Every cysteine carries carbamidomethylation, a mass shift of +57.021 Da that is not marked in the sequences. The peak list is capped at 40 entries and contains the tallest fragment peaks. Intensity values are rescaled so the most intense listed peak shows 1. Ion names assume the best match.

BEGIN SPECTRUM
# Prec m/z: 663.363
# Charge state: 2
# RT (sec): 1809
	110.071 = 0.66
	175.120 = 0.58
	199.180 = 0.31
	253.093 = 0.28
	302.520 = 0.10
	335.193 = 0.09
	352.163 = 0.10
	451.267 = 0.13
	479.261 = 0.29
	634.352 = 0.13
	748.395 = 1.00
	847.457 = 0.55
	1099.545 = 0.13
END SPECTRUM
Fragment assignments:
ion	m/z
y1	175.120
y6	634.352
y7	748.395
y8	847.457
y10	1099.545
b4	479.261
a2	199.180
a4	451.267
internal DH	253.093
internal DHV	352.163
immonium H	110.071
Proposed peptides: {"LLDHVNTSLASR": "90%"}
PTMs: none
Formula: C56H96N18O19
Monoisotopic mass: 1324.7099 Da
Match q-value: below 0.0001
Neutral mass: 1324.711 Da
Order not fixed by the main ion series: D3-H4, T7-S11

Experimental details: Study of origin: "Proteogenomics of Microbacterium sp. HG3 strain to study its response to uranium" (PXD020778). Material from Microbacterium sp. was analysed. The sample: strain: HG3. The digest was prepared with trypsin. Measurements were performed with Q Exactive HF as the instrument.